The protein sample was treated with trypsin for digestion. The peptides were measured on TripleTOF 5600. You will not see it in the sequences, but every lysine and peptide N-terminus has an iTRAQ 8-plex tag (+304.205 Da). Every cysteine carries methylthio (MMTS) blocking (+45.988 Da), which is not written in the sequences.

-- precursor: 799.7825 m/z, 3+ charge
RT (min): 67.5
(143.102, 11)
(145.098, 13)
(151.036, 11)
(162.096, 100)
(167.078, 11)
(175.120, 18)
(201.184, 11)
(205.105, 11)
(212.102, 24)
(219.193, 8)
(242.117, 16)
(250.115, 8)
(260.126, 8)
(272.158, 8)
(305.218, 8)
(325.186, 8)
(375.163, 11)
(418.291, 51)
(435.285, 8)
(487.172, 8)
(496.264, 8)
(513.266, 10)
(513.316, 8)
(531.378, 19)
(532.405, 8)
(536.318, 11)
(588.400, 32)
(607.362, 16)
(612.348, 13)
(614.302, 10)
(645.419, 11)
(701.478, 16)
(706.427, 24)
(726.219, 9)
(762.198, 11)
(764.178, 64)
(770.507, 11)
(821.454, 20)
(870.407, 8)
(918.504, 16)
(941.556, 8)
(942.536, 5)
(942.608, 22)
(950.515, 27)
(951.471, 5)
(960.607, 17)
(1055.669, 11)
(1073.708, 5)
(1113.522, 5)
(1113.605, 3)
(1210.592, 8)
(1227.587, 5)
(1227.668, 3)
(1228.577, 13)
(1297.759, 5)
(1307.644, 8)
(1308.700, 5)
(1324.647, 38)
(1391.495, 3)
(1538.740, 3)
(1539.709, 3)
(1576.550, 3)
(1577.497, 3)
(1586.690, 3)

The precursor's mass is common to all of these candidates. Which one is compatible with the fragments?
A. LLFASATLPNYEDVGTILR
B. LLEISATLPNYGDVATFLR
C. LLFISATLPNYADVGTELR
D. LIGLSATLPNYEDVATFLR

D fits best.

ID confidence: 99%
Annotated peaks: 175.120: y1, 272.158: int(LSA), 325.186: int(LPN), 375.163: int(PNY), 418.291: b1, 531.378: b2, 536.318: y4, 588.400: b3, 607.362: y5, 614.302: y10²⁺, 701.478: b4, 706.427: y6, 770.507: b5-H2O, 821.454: y7, 942.608: b7-H2O, 960.607: b7, 1055.669: b8-H2O, 1073.708: b8, 1210.592: y10-NH3, 1227.587: y10, 1307.644: y11-NH3, 1324.647: y11